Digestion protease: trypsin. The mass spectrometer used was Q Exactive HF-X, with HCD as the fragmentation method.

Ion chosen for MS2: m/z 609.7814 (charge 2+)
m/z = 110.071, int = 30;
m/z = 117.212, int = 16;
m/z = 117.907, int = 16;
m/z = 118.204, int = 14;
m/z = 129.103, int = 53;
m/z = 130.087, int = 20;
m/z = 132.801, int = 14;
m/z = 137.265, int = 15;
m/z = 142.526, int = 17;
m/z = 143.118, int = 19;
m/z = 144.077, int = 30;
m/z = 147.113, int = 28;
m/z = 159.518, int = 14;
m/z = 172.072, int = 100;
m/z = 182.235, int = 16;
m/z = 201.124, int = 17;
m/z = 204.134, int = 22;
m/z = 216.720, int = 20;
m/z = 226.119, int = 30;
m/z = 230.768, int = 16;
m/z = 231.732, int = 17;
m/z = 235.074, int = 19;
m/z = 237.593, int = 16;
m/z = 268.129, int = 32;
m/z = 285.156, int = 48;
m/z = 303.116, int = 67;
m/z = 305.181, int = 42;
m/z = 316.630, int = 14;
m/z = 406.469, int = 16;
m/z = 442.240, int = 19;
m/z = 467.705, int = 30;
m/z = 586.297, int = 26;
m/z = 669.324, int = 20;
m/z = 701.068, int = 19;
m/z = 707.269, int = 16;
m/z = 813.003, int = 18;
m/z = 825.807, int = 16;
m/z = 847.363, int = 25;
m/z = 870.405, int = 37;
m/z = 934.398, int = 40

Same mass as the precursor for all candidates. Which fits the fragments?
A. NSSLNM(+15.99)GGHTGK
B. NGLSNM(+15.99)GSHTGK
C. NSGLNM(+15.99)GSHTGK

Final answer: B, NGLSNM(+15.99)GSHTGK.

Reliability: 0.99
Ion assignments: 110.071 [imm(H)], 129.103 [y1-H2O+], 130.087 [y1-NH3+], 144.077 [a2+], 147.113 [y1+], 172.072 [b2+], 201.124 [int. LS], 204.134 [y2+], 268.129 [b3-NH3+], 285.156 [b3+], 305.181 [y3+], 442.240 [y4+], 467.705 [y9++], 586.297 [y6+], 847.363 [y8+], 870.405 [y9-CH4SO+], 934.398 [y9+]